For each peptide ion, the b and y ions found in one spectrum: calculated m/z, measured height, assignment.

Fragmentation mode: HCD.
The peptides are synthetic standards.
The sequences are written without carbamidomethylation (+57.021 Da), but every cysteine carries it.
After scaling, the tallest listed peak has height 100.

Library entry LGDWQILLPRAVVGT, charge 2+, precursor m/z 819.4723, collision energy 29
120.066	2 <y1>
171.113	2 <b2>
177.087	2 <y2>
276.155	2 <y3>
286.140	16 <b3>
472.219	11 <b4>
600.278	26 <b5>
602.362	4 <y6>
632.364	6 <b11^2>
681.898	5 <b12^2>
699.415	100 <y7>
713.362	28 <b6>
731.432	2 <b13^2>
812.499	52 <y8>
826.446	19 <b7>
925.583	79 <y9>
939.530	10 <b8>
1038.667	48 <y10>
1166.726	22 <y11>
1192.684	1 <b10>
1263.721	1 <b11>
1352.805	2 <y12>
1362.789	5 <b12>

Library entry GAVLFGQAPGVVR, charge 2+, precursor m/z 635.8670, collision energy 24
175.119	7 <y1>
228.134	71 <b3>
274.187	10 <y2>
341.218	36 <b4>
430.277	7 <y4>
465.761	10 <y9^2>
488.287	22 <b5>
522.303	18 <y10^2>
527.330	60 <y5>
545.308	7 <b6>
571.838	4 <y11^2>
598.367	36 <y6>
673.367	6 <b7>
726.426	18 <y7>
744.404	17 <b8>
783.447	100 <y8>
841.457	1 <b9>
930.516	83 <y9>
997.547	2 <b11>
1043.600	13 <y10>

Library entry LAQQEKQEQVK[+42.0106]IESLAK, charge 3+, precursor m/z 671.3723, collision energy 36
147.113	38 <y1>
185.128	39 <b2>
218.150	47 <y2>
313.187	16 <b3>
331.234	18 <y3>
415.753	8 <y7^2>
418.266	58 <y4>
465.287	3 <y8^2>
478.246	10 <b8^2>
547.309	65 <y5>
570.288	13 <b5>
660.393	94 <y6>
698.383	3 <b6>
721.914	19 <y12^2>
786.436	4 <y13^2>
826.442	10 <b7>
830.498	100 <y7>
929.567	47 <y8>
950.013	15 <y16^2>
955.484	16 <b8>
1057.625	18 <y9>
1083.543	8 <b9>
1182.611	9 <b10>
1186.668	21 <y10>
1314.726	13 <y11>

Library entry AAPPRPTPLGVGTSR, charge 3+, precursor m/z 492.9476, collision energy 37
143.081	16 <b2>
175.119	19 <y1>
240.134	1 <b3>
262.151	2 <y2>
363.199	5 <y3>
393.727	2 <y8^2>
420.220	50 <y4>
493.288	5 <b5>
519.289	11 <y5>
570.828	10 <y11^2>
576.310	71 <y6>
619.354	63 <y12^2>
667.881	100 <y13^2>
689.394	13 <y7>
691.389	5 <b7>
703.399	2 <y14^2>
786.447	8 <y8>
958.547	4 <b10>
984.547	27 <y10>

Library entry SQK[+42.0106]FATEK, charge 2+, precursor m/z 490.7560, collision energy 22
147.113	12 <y1>
216.098	54 <b2>
276.155	3 <y2>
377.203	12 <y3>
383.211	4 <y6^2>
386.203	24 <b3>
447.240	9 <y7^2>
448.240	12 <y4>
533.272	3 <b4>
595.309	43 <y5>
604.309	2 <b5>
765.414	100 <y6>

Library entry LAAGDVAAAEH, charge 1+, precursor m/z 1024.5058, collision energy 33
156.077	9 <y1>
185.128	10 <b2>
313.187	11 <b4>
356.156	70 <y3>
427.194	100 <y4>
498.231	97 <y5>
527.282	40 <b6>
598.320	49 <b7>
669.357	35 <b8>
840.385	26 <y9>

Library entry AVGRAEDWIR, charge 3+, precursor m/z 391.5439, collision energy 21
171.113	4 <b2>
474.282	3 <y3>
501.759	100 <y8^2>
551.294	17 <y9^2>
589.309	1 <y4>

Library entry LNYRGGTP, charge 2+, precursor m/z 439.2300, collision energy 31
116.071	100 <y1>
217.118	4 <y2>
228.134	9 <b2>
487.262	6 <y5>
547.299	4 <b4>
650.326	39 <y6>
762.389	45 <b7>
764.369	42 <y7>

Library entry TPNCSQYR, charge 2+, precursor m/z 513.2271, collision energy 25
175.119	4 <y1>
199.108	11 <b2>
313.151	1 <b3>
338.182	4 <y2>
357.155	2 <y5^2>
414.177	13 <y6^2>
462.703	100 <y7^2>
466.241	4 <y3>
473.181	3 <b4>
553.273	17 <y4>
713.304	15 <y5>
827.346	29 <y6>
924.399	4 <y7>

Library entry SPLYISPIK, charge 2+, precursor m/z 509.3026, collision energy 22
147.113	13 <y1>
185.092	49 <b2>
260.197	2 <y2>
298.176	50 <b3>
357.250	12 <y3>
417.260	32 <y7^2>
444.282	37 <y4>
461.239	33 <b4>
465.787	100 <y8^2>
557.366	69 <y5>
574.324	17 <b5>
661.356	5 <b6>
720.429	74 <y6>
758.408	2 <b7>
833.513	49 <y7>
871.492	6 <b8>
930.566	2 <y8>

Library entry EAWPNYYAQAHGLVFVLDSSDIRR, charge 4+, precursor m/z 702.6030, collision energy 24
201.087	3 <b2>
222.656	1 <y3^2>
367.201	3 <y6^2>
387.166	9 <b3>
628.674	3 <y17^3>
683.029	8 <y18^3>
737.383	7 <y19^3>
738.912	2 <y13^2>
775.398	9 <y20^3>
807.442	4 <y14^2>
807.749	100 <y21^3>
842.960	2 <y15^2>
869.775	6 <y22^3>
906.989	2 <y16^2>
942.508	3 <y17^2>
1024.040	2 <y18^2>
1105.571	2 <y19^2>

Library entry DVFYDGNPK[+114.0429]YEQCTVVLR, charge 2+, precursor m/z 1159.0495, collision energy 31
175.119	15 <y1>
215.103	24 <b2>
288.203	14 <y2>
362.171	38 <b3>
387.271	20 <y3>
486.340	7 <y4>
525.234	6 <b4>
587.388	9 <y5>
640.261	4 <b5>
697.283	5 <b6>
705.364	3 <y10^2>
747.418	16 <y6>
753.890	100 <y11^2>
810.912	5 <y12^2>
839.422	5 <y13^2>
875.477	23 <y7>
896.936	3 <y14^2>
978.468	5 <y15^2>
1004.519	48 <y8>
1052.002	6 <y16^2>
1167.583	57 <y9>
1409.721	7 <y10>
1506.773	70 <y11>
1620.816	5 <y12>
1677.838	11 <y13>
1792.865	6 <y14>

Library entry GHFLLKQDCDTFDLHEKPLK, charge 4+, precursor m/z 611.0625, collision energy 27
147.113	23 <y1>
195.088	91 <b2>
251.154	5 <y6^3>
342.156	32 <b3>
357.250	10 <y3>
376.227	20 <y6^2>
432.769	78 <y7^2>
455.240	11 <b4>
470.256	5 <b8^2>
485.345	6 <y4>
563.816	7 <y9^2>
568.324	13 <b5>
607.785	6 <b10^2>
614.387	16 <y5>
625.309	13 <y15^3>
658.309	8 <b11^2>
663.003	10 <y16^3>
671.854	9 <y11^2>
695.667	5 <b17^3>
700.698	23 <y17^3>
749.721	100 <y18^3>
751.446	12 <y6>
751.869	9 <y12^2>
765.712	16 <b19^3>
789.356	45 <b13^2>
795.407	12 <y19^3>
809.383	15 <y13^2>
845.898	6 <b14^2>
873.412	13 <y14^2>
937.459	12 <y15^2>

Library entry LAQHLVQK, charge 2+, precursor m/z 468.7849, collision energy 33
147.113	100 <y1>
185.128	34 <b2>
244.166	19 <y4^2>
275.171	26 <y2>
312.695	20 <y5^2>
313.187	12 <b3>
374.240	42 <y3>
376.724	12 <y6^2>
412.243	58 <y7^2>
450.246	54 <b4>
487.324	40 <y4>
563.330	43 <b5>
624.383	78 <y5>
662.398	46 <b6>
752.441	29 <y6>
790.457	15 <b7>
823.478	39 <y7>